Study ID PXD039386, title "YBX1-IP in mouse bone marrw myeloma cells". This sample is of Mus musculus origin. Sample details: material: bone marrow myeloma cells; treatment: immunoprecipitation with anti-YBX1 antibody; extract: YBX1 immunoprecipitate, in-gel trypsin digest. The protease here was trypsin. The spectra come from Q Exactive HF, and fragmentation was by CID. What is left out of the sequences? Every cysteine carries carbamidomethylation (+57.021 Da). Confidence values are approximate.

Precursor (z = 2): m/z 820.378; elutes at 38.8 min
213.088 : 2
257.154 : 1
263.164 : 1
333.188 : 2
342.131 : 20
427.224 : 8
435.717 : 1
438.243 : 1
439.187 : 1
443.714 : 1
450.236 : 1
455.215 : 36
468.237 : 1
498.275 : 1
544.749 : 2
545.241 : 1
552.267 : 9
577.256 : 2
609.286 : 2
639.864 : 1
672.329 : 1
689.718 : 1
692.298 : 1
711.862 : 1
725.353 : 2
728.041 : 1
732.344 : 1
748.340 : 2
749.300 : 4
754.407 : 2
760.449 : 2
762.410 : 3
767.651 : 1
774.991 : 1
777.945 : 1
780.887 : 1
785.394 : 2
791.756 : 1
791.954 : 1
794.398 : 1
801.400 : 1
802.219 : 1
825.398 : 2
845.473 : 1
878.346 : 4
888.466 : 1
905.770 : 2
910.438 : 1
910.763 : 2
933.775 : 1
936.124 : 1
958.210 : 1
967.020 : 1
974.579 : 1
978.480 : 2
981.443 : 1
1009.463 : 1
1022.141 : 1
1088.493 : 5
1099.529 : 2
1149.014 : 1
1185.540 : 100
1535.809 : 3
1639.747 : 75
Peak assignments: y3 +ASR 333.188; y5 +ED 577.256; y6 +D 692.298; y7 +G 749.300; y8 +E 878.346; y10 +PL 1088.493; y10(2+) 544.749; y11 +P 1185.540; b2 +PD 213.088; b3 +E 342.131; b4 +I 455.215; b5 +P 552.267; b7 +PL 762.410; prec 1639.747; internal-PPLEGD 609.286
Best candidate: PDEIPPLEGDEDASR (99%)
Modified residues: none; Cleavages seen: 9 of 14; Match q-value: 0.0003; From protein: Heat shock protein HSP 90-beta (Hsp90ab1, P11499); Residues whose order the peaks leave open: P1-D2, P6-L7, E11-D12, A13-R15